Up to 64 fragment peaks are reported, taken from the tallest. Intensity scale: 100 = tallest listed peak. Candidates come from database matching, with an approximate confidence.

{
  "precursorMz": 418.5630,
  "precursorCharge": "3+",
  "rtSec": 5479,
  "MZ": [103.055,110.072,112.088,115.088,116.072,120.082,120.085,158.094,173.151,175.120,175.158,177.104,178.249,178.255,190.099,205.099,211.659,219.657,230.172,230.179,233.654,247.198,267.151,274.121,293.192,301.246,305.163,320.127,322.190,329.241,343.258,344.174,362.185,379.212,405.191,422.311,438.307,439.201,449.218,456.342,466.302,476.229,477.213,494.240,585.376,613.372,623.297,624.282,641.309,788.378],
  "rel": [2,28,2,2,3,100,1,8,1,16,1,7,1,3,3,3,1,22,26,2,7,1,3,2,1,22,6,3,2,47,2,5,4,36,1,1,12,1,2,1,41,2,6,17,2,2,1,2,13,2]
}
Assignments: 175.120 (y1) | 322.190 (y2) | 379.212 (y3) | 494.240 (y4) | 641.309 (y5) | 788.378 (y6) | 329.241 (b1) | 466.302 (b2) | 233.654 (b2 2+) | 613.372 (b3) | 158.094 (y1-NH3) | 305.163 (y2-NH3) | 362.185 (y3-NH3) | 476.229 (y4-H2O) | 477.213 (y4-NH3) | 623.297 (y5-H2O) | 624.282 (y5-NH3) | 301.246 (a1) | 438.307 (a2) | 585.376 (a3) | 177.104 (internal GF-CO) | 205.099 (internal GF) | 320.127 (internal FDG) | 110.072 (H immonium) | 112.088 (R-NH3 immonium) | 120.082 (F immonium) | 230.172 (whole tag)
Match: [TMT6plex]-VHFFDGFR
Est. probability: 99%
PTMs: a TMT 6/10/11-plex tag on the N-terminus | Formula: C58[13C]4H85N14[15N]O13 | Calculated mass: 1252.6556 Da | Error: +9.2 ppm | Share of listed intensity explained: 87% | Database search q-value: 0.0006 | Protein match: Pyruvate:ferredoxin oxidoreductase (Dhaf_0054, B8FY18) | Protein positions: 167-174 | Protein's organism: Desulfitobacterium hafniense | Measured neutral mass: 1252.667 Da | Order not shown by the fragments: none

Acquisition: Species: Desulfitobacterium hafniense DCB-2. Sample details: strain: DCB-2; material: cells; extract: OFF-Gel peptide fraction; fraction: 09. For digestion, trypsin was used. How were the spectra acquired? On Orbitrap Fusion Lumos, using HCD.